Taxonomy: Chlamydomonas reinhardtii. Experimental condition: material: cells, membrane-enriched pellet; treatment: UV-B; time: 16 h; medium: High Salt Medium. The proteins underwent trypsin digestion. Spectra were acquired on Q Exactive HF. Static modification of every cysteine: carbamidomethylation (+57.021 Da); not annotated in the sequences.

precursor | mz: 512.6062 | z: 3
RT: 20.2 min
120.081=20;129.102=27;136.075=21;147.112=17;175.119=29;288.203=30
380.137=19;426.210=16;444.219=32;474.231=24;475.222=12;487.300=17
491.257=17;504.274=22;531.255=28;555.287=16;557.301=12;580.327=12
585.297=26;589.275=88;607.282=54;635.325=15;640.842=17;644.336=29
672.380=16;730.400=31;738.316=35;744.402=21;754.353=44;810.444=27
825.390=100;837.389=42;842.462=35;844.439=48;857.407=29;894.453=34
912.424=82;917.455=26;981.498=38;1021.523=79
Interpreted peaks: 175.12 [y(1)], 487.30 [y(4)], 491.26 [y(8)(2+)], 640.84 [y(11)(2+)], 730.40 [y(6)], 844.44 [y(7)], 981.50 [y(8)]
Rank 1: GTPTVVHNGWAIQR
Estimated confidence: 0.90
Other possibilities: none
Mods: none
Error: -2.4 ppm
Explained intensity: 15%
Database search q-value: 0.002
Organism: Chlamydomonas reinhardtii
Stretches of unproven order: G1-P3, T4-V6, G9-W10, A11-Q13
Probably co-isolated: LSAFYGPDR (2+), giving 444.22 [y(4)], 607.28 [y(5)], 754.35 [y(6)], 825.39 [y(7)], 912.42 [y(8)]